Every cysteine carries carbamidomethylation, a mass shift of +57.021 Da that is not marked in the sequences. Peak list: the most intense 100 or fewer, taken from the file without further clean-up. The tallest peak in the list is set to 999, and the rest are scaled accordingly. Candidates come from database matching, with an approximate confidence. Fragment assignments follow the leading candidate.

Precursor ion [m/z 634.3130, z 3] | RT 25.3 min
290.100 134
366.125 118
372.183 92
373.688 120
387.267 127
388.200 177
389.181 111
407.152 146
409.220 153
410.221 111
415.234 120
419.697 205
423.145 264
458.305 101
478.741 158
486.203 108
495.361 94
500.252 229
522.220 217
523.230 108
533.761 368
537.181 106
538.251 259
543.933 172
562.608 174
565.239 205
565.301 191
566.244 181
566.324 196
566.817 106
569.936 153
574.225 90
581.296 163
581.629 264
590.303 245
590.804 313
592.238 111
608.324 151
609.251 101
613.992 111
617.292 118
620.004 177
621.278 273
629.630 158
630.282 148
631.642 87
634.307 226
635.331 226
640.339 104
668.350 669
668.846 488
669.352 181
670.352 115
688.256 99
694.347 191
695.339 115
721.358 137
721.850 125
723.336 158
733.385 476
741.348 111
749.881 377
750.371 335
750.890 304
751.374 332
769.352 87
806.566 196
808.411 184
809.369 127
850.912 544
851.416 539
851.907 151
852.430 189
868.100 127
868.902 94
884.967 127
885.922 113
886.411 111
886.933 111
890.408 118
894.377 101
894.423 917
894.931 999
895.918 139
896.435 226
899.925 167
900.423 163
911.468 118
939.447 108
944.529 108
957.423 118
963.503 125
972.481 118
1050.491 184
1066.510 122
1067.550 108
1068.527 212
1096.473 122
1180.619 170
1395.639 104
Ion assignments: y3 = 409.220 | y5 = 565.301 | y6 = 694.347 | y7 = 809.369 | y9 = 1066.510 | y9++ = 533.761 | y10++ = 590.303 | y12++ = 668.350 | y13++ = 749.881 | y15++ = 850.912 | y16++ = 894.423 | b9 = 963.503 | y10-H2O++ = 581.296 | y16-NH3++ = 885.922 | int. SSD = 290.100 | y10++ 13C = 590.804 | y12++ 13C = 668.846 | y12++ 13C2 = 669.352 | y15++ 13C = 851.416 | y16++ 13C = 894.931
Call: LSSDYGVLKEDEGVAYR
Conf.: near certain
Lower-ranked matches: none
Modified residues: none
Molecular formula: C83H129N21O30
Calculated mass: 1899.9214 Da
Intensity explained: 36%
Cleavages seen: 11 of 16
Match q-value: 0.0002
Residues the ladder does not order: S3-D4, G6-V7, G13-V14, A15-R17

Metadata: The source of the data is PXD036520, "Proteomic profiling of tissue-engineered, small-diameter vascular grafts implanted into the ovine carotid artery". In terms of species, the sample is from Ovis aries. Proteins were subjected to digestion with trypsin. The mass spectrometer used for acquisition was timsTOF Pro.